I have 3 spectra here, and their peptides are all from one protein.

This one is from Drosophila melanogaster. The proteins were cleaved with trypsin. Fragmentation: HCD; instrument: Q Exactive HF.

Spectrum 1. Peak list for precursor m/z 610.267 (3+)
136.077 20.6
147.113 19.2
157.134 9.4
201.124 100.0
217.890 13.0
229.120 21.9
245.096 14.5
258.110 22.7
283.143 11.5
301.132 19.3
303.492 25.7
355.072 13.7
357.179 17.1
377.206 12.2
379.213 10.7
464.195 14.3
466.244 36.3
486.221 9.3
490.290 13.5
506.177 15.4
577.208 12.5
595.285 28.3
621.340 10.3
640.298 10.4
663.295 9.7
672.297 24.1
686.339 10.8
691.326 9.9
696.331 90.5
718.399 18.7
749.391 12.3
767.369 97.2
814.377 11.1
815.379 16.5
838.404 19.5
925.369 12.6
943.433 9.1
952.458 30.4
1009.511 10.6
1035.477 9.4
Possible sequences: {"DIQEPM(ox)M(ox)NAATESFGR": "high, 99%"}
Assigned peaks: a2 201.124 | b2 229.120 | PM(ox) internal 245.096 | QE internal 258.110 | b3 357.179 | y3 379.213 | y4 466.244 | b4 486.221 | PM(ox)M(ox)N internal 506.177 | y5 595.285 | y12-CH4SO^2+ 640.298 | y12-H2O^2+ 663.295 | y12^2+ 672.297 | y6 696.331 | y7 767.369 | y8 838.404 | y9 952.458

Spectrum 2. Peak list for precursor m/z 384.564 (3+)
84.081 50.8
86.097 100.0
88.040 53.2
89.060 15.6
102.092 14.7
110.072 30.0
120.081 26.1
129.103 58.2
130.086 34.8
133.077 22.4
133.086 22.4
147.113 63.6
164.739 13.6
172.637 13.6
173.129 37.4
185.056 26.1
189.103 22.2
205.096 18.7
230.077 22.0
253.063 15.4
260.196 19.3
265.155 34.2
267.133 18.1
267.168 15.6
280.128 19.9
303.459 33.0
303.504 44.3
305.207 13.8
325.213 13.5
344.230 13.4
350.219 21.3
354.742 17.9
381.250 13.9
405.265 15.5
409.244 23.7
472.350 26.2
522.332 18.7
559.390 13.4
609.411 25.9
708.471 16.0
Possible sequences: {"DNLTVHLVIK": "high, 99%"}
Assigned peaks: imm(K-NH3) 84.081 | imm(L/I) 86.097 | a1 88.040 | imm(H) 110.072 | y1-H2O 129.103 | y1-NH3 130.086 | y1 147.113 | b2 230.077 | y2 260.196 | y5^2+ 305.207 | VHL internal 350.219 | y6^2+ 354.742 | y7^2+ 405.265 | y4 472.350 | y5 609.411 | y6 708.471

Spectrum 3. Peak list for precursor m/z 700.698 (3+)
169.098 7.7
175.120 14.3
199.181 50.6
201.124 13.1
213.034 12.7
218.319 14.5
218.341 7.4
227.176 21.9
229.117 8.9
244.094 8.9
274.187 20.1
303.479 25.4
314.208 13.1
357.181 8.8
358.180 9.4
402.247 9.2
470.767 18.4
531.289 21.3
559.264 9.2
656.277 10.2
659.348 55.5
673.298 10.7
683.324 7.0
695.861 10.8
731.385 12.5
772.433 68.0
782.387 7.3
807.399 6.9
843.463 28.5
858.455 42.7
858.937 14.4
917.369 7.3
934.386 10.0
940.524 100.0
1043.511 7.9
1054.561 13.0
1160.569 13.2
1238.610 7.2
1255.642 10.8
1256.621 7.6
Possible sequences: {"LLSSSPLM(ox)SNNPALQEQVR": "high, 99%"}
Assigned peaks: PA internal 169.098 | y1 175.120 | a2 199.181 | LS internal 201.124 | b2 227.176 | y2 274.187 | b3 314.208 | PLM(ox) internal 358.180 | y3 402.247 | y8^2+ 470.767 | y4 531.289 | y5 659.348 | PLM(ox)SNN internal 673.298 | y6 772.433 | y7 843.463 | y8 940.524 | y9 1054.561 | b11 1160.569 | y11-NH3 1238.610 | y11 1255.642

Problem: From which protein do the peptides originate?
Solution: Ubiquilin-like protein (Ubqn, Q9VWD9).

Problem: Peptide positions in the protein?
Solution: DNLTVHLVIK (70-79), DIQEPMMNAATESFGR (231-246), LLSSSPLMSNNPALQEQVR (352-370).

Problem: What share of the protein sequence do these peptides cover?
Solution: Sequence coverage: 45/547 residues, 8%.